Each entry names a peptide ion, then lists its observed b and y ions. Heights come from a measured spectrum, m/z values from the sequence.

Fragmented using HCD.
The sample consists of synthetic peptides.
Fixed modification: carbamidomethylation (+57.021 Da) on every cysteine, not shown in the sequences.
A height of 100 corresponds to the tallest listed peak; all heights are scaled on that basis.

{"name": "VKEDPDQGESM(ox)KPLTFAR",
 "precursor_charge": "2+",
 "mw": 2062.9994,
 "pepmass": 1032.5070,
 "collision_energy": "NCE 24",
 "peaks": [[175.12, 3.6, "y1"], [246.16, 3.3, "y2"], [357.21, 3.6, "b3"], [472.24, 32.9, "b4"], [569.29, 3.1, "b5"], [684.32, 23.0, "b6"], [704.41, 20.1, "y6"], [796.89, 100.0, "y14 2+"], [812.38, 2.8, "b7"], [854.40, 19.4, "y15 2+"], [918.93, 20.0, "y16 2+"], [982.97, 5.5, "y17 2+"], [998.44, 4.3, "b9"], [1066.57, 4.7, "y9"], [1232.51, 3.7, "b11"], [1252.64, 7.2, "y11"], [1360.60, 9.6, "b12"], [1380.69, 22.2, "y12"], [1592.77, 28.6, "y14"]]}

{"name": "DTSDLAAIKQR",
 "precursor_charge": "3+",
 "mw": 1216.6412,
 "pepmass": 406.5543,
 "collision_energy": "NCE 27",
 "peaks": [[175.12, 4.4, "y1"], [216.14, 1.2, "y3 2+"], [217.08, 14.4, "b2"], [272.68, 2.6, "y4 2+"], [303.18, 7.4, "y2"], [304.11, 1.2, "b3"], [308.20, 8.5, "y5 2+"], [343.72, 20.9, "y6 2+"], [400.26, 31.7, "y7 2+"], [419.14, 0.2, "b4"], [431.27, 22.1, "y3"], [457.77, 32.6, "y8 2+"], [501.29, 100.0, "y9 2+"], [544.36, 19.2, "y4"], [551.81, 4.8, "y10 2+"], [615.39, 36.4, "y5"], [686.43, 30.9, "y6"], [799.51, 6.0, "y7"], [914.54, 0.8, "y8"]]}

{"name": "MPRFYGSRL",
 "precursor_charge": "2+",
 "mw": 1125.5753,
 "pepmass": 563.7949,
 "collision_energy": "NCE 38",
 "peaks": [[132.10, 16.8, "y1"], [385.20, 28.9, "b3"], [432.26, 24.3, "y4"], [498.25, 79.9, "b8 2+"], [595.32, 37.2, "y5"], [695.33, 12.7, "b5"], [742.39, 100.0, "y6"], [752.35, 36.3, "b6"], [839.39, 42.1, "b7"]]}

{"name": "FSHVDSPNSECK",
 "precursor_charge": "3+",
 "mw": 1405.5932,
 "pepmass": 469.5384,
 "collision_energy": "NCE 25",
 "peaks": [[147.11, 5.1, "y1"], [235.11, 2.7, "b2"], [262.11, 7.1, "y4 2+"], [293.63, 10.8, "b5 2+"], [307.14, 26.6, "y2"], [319.13, 0.5, "y5 2+"], [337.15, 15.0, "b6 2+"], [367.66, 68.5, "y6 2+"], [372.17, 15.0, "b3"], [385.68, 31.1, "b7 2+"], [411.18, 6.4, "y7 2+"], [436.19, 13.4, "y3"], [442.70, 15.1, "b8 2+"], [468.69, 1.0, "y8 2+"], [471.24, 10.6, "b4"], [486.21, 4.6, "b9 2+"], [523.22, 86.0, "y4"], [586.26, 18.8, "b5"], [586.75, 2.2, "y10 2+"], [630.27, 5.9, "y11 2+"], [637.26, 51.1, "y5"], [673.29, 100.0, "b6"], [734.31, 13.4, "y6"], [770.35, 1.9, "b7"], [821.35, 2.3, "y7"], [884.39, 5.4, "b8"], [936.37, 1.5, "y8"], [971.42, 0.4, "b9"], [1035.44, 0.4, "y9"]]}

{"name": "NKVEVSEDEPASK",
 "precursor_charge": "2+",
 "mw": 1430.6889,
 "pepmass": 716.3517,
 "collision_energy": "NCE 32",
 "peaks": [[147.11, 15.7, "y1"], [234.14, 26.4, "y2"], [243.15, 61.2, "b2"], [342.21, 69.3, "b3"], [402.23, 86.6, "y4"], [471.26, 17.1, "b4"], [531.28, 27.5, "y5"], [646.30, 13.1, "y6"], [659.33, 17.1, "y12 2+"], [862.38, 52.3, "y8"], [961.45, 43.8, "y9"], [1090.49, 100.0, "y10"], [1189.56, 75.3, "y11"]]}

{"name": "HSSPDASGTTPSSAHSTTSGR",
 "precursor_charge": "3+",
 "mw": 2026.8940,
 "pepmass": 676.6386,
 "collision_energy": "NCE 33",
 "peaks": [[225.10, 74.4, "b2"], [312.13, 17.0, "b3"], [373.18, 19.2, "y7 2+"], [420.68, 8.8, "b9 2+"], [452.22, 9.6, "y9 2+"], [521.27, 15.1, "y5"], [524.21, 12.3, "b5"], [544.26, 58.2, "y11 2+"], [594.78, 13.6, "y12 2+"], [608.30, 49.2, "y6"], [673.82, 11.1, "y14 2+"], [682.28, 8.3, "b7"], [717.33, 11.7, "y15 2+"], [739.30, 8.2, "b8"], [745.36, 29.3, "y7"], [752.85, 14.6, "y16 2+"], [816.40, 13.7, "y8"], [840.35, 13.2, "b9"], [858.89, 55.4, "y18 2+"], [902.41, 35.7, "y19 2+"], [903.43, 20.9, "y9"], [941.40, 16.4, "b10"], [945.92, 16.2, "y20 2+"], [990.46, 14.7, "y10"], [1087.51, 100.0, "y11"]]}